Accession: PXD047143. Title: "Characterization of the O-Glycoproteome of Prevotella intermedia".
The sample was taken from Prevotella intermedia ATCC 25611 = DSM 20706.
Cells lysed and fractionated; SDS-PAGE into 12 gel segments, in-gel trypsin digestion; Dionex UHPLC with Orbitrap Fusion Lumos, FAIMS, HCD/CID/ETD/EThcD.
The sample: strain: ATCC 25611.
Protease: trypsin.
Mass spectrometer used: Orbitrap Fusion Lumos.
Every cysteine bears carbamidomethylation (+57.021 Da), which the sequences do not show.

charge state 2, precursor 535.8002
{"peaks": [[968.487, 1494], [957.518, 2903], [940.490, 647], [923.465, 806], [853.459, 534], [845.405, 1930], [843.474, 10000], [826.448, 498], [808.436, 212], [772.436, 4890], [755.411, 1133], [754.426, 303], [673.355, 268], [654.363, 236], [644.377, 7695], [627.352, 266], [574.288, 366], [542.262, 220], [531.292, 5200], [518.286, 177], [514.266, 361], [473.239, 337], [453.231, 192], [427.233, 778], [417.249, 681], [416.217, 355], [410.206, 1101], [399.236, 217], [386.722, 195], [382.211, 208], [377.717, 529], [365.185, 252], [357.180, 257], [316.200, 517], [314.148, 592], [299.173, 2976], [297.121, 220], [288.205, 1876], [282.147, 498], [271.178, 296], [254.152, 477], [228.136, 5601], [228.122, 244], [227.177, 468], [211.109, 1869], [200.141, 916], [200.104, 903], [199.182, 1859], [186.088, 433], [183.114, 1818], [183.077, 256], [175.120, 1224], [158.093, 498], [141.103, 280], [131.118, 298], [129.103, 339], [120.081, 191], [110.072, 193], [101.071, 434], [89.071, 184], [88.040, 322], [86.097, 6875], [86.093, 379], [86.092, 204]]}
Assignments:
L/I immonium 86.097
Q immonium 101.071
y1-NH3 158.093
y1 175.120
NA internal 186.088
AQ internal 200.104
a2 200.141
b2-NH3 211.109
b2 228.136
a3 271.178
b3-NH3 282.147
y2 288.205
b3 299.173
NAQ internal 314.148
INE internal 357.180
y6-H2O²⁺ 377.717
y6²⁺ 386.722
y3-H2O 399.236
b4-NH3 410.206
y3 417.249
b4 427.233
y4-NH3 514.266
y4 531.292
y5-NH3 627.352
y5 644.377
b6 654.363
y6-H2O 754.426
y6-NH3 755.411
y6 772.436
y7-NH3 826.448
y7 843.474
y8-NH3 940.490
y8 957.518
Peptide: LNAQINELR (prob. 99%)
Elemental formula: C45H79N15O15; Precursor error: -2.0 ppm; Explained intensity: 80%; Bond coverage: 8 of 8; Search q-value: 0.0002; Residues the ladder does not order: none